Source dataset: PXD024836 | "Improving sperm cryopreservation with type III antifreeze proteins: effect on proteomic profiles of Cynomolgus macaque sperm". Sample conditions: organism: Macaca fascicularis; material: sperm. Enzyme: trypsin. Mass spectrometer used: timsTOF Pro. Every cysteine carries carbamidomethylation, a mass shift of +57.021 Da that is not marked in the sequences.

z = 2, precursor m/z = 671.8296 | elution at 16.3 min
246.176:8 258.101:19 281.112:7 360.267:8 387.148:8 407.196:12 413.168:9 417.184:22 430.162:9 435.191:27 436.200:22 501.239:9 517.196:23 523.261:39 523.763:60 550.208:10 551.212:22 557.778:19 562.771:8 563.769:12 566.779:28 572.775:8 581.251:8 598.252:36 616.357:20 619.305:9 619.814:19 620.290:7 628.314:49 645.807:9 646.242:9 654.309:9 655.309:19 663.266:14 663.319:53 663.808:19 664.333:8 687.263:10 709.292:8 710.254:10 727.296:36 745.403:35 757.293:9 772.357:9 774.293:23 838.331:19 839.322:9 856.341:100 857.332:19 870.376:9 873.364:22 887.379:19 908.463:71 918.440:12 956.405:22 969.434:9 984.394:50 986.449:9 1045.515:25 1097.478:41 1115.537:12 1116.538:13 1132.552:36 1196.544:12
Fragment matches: y2 +VK 246.176 | y5 +EQL 616.357 | y6 +E 745.403 | y7 +Y 908.463 | y8 +H 1045.515 | y8++ 523.261 | y9 +S 1132.552 | y9++ 566.779 | b4 435.191 | b5 +Y 598.252 | b6 +E 727.296 | b7 +E 856.341 | b8 +Q 984.394 | b9 +L 1097.478 | b10 +V 1196.544 | y9-NH3 1115.537 | y9-H2O++ 557.778 | b3-NH3 281.112 | b4-H2O 417.184 | b6-H2O 709.292 | b7-H2O 838.331 | b7-NH3 839.322 | a4 407.196 | a8 956.405 | p-NH3++ 663.319 | internal EEQ 387.148 | internal ISHY 501.239 | internal SHYE 517.196 | internal YEEQ 550.208 | y9-NH3 iso1 1116.538
Assignment: N(-nh3)ISHYEEQLVK
Match confidence: 0.75
Precursor neutral mass: 1341.645 Da